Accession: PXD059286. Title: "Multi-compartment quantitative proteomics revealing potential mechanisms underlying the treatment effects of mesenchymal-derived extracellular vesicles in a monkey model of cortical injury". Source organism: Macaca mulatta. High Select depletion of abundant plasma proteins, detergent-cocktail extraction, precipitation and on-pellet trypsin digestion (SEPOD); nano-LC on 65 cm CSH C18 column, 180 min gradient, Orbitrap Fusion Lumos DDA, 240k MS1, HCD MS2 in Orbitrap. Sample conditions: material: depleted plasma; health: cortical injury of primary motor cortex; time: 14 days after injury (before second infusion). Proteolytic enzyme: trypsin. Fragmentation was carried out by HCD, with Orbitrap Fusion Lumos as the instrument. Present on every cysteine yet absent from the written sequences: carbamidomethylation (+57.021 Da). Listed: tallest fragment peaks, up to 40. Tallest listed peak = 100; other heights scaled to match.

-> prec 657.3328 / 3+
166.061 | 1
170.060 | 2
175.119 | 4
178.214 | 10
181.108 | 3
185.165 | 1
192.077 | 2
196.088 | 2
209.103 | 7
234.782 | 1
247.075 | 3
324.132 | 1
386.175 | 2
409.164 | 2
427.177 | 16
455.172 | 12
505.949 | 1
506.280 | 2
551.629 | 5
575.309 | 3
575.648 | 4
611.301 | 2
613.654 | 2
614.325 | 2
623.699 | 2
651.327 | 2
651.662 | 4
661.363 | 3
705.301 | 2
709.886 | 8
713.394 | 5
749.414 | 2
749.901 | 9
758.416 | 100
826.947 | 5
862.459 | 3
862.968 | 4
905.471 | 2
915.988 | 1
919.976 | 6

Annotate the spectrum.
y13^2+ 758.42, a4 427.18, b4 455.17, y13-NH3^2+ 749.90, y12^2+ 709.89, internal-AH 209.10, y16^2+ 919.98, y14^3+ 551.63, y14^2+ 826.95, y15^3+ M+1 575.65, y15^2+ M+1 862.97, parent-NH3^3+ 651.66, y1 175.12, internal-AH-CO 181.11, y15^3+ 575.31, y11^2+ 661.36, b2 247.08, y15^2+ 862.46, parent-H2O^3+ 651.33, y8 905.47, y13-H2O^2+ 749.41, y16^3+ 613.65, internal-DAH 324.13

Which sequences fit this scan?
MDAHPPRLFACSNKIGR - high, 99%